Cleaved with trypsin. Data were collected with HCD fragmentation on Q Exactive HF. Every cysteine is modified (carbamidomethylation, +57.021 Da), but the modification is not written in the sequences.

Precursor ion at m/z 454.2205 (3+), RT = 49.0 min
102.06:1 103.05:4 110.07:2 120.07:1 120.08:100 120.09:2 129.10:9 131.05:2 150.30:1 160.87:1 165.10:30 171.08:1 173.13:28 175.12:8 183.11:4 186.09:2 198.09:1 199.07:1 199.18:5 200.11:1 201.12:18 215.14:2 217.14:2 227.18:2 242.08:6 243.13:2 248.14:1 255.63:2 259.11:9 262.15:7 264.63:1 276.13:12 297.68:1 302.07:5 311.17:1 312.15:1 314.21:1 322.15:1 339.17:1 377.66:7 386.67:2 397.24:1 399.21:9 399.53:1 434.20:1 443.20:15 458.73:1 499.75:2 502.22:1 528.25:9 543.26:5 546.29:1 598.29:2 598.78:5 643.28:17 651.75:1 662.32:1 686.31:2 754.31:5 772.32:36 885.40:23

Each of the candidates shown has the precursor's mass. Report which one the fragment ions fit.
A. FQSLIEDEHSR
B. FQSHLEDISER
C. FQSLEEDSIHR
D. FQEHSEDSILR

Candidate A: FQSLIEDEHSR. In terms of matched b and y ions, the counts are 15 for A, 4 for B, 6 for C and 3 for D.

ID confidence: 0.99
Interpreted peaks: 120.08 is F immonium | 772.32 is y6 | 173.13 is int SL-CO | 885.40 is y7 | 201.12 is int SL | 643.28 is y5 | 443.20 is y7++ | 276.13 is b2 | 399.21 is y3 | 528.25 is y4 | 259.11 is b2-NH3 | 175.12 is y1 | 262.15 is y2 | 377.66 is y6-H2O++ | 199.18 is int LI-CO | 598.78 is y10-NH3++ | 754.31 is y6-H2O | 543.26 is y9++ | 183.11 is int SL-H2O | 243.13 is int IE | 386.67 is y6++ | 499.75 is y8++ | 215.14 is int IE-CO | 110.07 is H immonium | 598.29 is y10-H2O++ | 255.63 is y4-H2O++ | 227.18 is int LI | 434.20 is y7-H2O++ | 200.11 is y3++ | 322.15 is y5++ | 102.06 is E immonium | 264.63 is y4++ | 248.14 is a2 | 314.21 is int SLI